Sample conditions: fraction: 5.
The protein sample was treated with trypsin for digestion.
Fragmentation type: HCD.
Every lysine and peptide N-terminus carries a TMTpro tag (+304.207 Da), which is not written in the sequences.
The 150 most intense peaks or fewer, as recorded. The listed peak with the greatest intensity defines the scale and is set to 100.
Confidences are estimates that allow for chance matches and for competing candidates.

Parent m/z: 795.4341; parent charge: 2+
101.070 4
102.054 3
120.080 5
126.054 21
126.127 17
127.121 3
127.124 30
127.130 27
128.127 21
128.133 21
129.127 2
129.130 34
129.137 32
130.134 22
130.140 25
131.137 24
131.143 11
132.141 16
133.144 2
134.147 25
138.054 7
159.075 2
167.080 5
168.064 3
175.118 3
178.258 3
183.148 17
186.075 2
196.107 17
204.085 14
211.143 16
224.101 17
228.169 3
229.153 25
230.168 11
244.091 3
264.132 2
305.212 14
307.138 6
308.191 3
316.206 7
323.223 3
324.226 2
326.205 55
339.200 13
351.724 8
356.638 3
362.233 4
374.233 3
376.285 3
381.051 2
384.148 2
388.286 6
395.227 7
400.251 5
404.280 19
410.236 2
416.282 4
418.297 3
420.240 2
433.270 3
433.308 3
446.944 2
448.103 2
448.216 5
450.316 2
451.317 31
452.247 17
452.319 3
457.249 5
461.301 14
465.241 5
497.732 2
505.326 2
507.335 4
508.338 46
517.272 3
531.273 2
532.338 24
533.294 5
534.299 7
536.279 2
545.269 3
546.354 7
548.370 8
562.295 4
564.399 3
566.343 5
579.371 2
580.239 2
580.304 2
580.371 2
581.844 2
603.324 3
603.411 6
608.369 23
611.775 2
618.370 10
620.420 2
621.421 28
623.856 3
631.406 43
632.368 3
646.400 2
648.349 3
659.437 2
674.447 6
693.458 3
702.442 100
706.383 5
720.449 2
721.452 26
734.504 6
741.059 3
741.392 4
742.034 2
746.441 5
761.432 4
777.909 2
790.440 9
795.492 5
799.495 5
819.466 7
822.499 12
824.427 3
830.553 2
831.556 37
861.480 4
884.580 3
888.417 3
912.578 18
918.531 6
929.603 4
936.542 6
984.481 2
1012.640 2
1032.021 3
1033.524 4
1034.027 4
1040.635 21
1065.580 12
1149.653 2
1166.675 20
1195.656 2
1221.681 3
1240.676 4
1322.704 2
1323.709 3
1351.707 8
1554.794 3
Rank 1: VQVAPLQGS[Phospho]PPL
Confidence: 99%
Mods: phosphorylation on S9
Chemical formula: C63[13C]7H118N15[15N]2O22P
Explained intensity: 53%
Bond coverage: 9 of 11
Observed mass: 1588.854 Da
Order taken from the database: G8-S9, P11-L12
Marked peaks: 702.442 [b4]; 326.205 [y3]; 631.406 [b3]; 129.130 [reporter ion]; 129.137 [reporter ion]; 127.124 [reporter ion]; 127.130 [reporter ion]; 134.147 [reporter ion]; 229.153 [y2]; 130.140 [reporter ion]; 532.338 [b2]; 131.137 [reporter ion]; 130.134 [reporter ion]; 128.133 [reporter ion]; 128.127 [reporter ion]; 1040.635 [b7]; 1166.675 [b9-H3PO4]; 404.280 [b1]; 912.578 [b6]; 126.127 [reporter ion]; 452.247 [y5-H3PO4]; 132.141 [reporter ion]; 211.143 [y2-H2O]; 305.212 [whole tag]; 339.200 [int PLQ]; 131.143 [reporter ion]; 790.440 [y8-H3PO4]; 395.227 [y4-H3PO4]; 603.411 [a3]; 674.447 [a4]; 746.441 [parent-H3PO4^2]; 799.495 [b5]; 101.070 [imm Q]; 861.480 [y9-H3PO4]; 376.285 [a1]; 884.580 [a6]; 888.417 [y8]; 127.121 [reporter ion]; 1012.640 [a7]; 133.144 [reporter ion]; 580.304 [y6-H3PO4]; 129.127 [reporter ion]; 410.236 [int APLQ]